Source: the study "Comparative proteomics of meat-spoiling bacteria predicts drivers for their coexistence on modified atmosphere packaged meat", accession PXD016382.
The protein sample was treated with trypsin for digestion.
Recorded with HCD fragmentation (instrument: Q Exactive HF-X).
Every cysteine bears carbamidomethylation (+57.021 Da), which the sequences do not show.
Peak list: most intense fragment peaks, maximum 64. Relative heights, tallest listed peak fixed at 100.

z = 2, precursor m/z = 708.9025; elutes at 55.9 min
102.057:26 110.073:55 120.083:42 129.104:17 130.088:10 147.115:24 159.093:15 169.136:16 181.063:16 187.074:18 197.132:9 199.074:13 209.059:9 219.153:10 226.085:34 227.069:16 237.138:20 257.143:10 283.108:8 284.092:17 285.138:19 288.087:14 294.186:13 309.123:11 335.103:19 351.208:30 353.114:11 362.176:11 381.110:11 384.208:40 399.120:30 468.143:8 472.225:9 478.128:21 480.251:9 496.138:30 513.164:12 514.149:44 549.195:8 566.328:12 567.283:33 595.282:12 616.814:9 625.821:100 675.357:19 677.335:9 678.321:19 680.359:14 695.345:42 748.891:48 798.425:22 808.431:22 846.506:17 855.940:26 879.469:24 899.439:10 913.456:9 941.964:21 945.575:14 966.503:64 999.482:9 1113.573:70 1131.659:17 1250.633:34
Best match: DAVWVLDKLTEK (fairly confident)
Modified residues: none
Calculated mass: 1415.7660 Da
Matched intensity: 13%
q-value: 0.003
Source protein: DUF421 domain-containing protein (BTBSAS_50091, A0A1D2KET9)
Protein positions: 175-186
Taxon: Brochothrix thermosphacta
Order taken from the database: D1-A2, L6-E11
Interpreted peaks:
102.057 26 Imm-E
110.073 55 ?
120.083 42 ?
129.104 17 y1-H2O
130.088 10 y1-NH3
147.115 24 y1
159.093 15 Imm-W
169.136 16 ?
181.063 16 ?
187.074 18 b2
197.132 9 ?
199.074 13 ?
209.059 9 ?
219.153 10 ?
226.085 34 ?
227.069 16 ?
237.138 20 ?
257.143 10 ?
283.108 8 ?
284.092 17 ?
285.138 19 ?
288.087 14 ?
294.186 13 ?
309.123 11 ?
335.103 19 ?
351.208 30 ?
353.114 11 ?
362.176 11 ?
381.110 11 ?
384.208 40 ?
399.120 30 ?
468.143 8 ?
472.225 9 b4
478.128 21 ?
480.251 9 ?
496.138 30 ?
513.164 12 ?
514.149 44 ?
549.195 8 ?
566.328 12 y9++
567.283 33 ?
595.282 12 ?
616.814 9 ?
625.821 100 ?
675.357 19 ?
677.335 9 ?
678.321 19 ?
680.359 14 ?
695.345 42 ?
748.891 48 ?
798.425 22 ?
808.431 22 ?
846.506 17 y7
855.940 26 ?
879.469 24 ?
899.439 10 ?
913.456 9 ?
941.964 21 ?
945.575 14 y8
966.503 64 ?
999.482 9 ?
1113.573 70 ?
1131.659 17 y9
1250.633 34 ?
Likely also present: ENGDDVFVHFSAIQSEGFK [z=3] - 294.186 [y2] | 351.208 [y3] | 480.251 [y4] | 567.283 [y5] | 695.345 [y6] | 808.431 [y7] | 879.469 [y8] | 966.503 [y9] | 1113.573 [y10] | 1250.633 [y11]